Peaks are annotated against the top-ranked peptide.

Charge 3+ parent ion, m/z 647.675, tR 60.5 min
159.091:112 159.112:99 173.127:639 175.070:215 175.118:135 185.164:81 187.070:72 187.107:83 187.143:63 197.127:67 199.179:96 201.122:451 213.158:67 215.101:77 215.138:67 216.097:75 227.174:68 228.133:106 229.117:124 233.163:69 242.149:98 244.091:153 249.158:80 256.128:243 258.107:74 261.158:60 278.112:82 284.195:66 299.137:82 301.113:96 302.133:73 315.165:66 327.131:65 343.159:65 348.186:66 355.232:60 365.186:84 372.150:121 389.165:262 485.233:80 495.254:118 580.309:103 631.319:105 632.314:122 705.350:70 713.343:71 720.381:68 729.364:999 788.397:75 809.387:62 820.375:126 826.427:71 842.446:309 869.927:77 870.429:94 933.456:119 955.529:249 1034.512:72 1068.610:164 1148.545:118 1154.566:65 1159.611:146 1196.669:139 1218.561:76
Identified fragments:
mz,ion
348.186,y3 +NSK
495.254,y4 +F
632.314,y5 +H
729.364,y6 +P
365.186,y6²⁺
842.446,y7 +L
955.529,y8 +L
1068.610,y9 +L
1196.669,y11 +GA
720.381,y13²⁺ +NE
175.070,b2 +SS
389.165,b4 +VD
256.128,b3-H2O
242.149,int GAL
258.107,int EGA
301.113,int NEG
302.133,int SVD
343.159,int DIN
355.232,int GALL
372.150,int NEGA
Proposed peptide: SSVDINEGALLLPHFNSK
Match probability: 0.99
Theoretical neutral mass: 1940.0003 Da
Cleavages seen: 11 of 17
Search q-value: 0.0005
Observed mass: 1940.003 Da

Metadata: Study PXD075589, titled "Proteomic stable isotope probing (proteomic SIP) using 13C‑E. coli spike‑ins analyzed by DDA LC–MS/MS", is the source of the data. Sample conditions: organism: mouse gut microbiome with Escherichia coli spike-in; material: feces peptides spiked with E. coli peptides; treatment: 13C-labeled E. coli peptide spike-in; dose: 50 atom% 13C. Protease: trypsin. The measurements used Orbitrap Fusion as the mass spectrometer and HCD for fragmentation.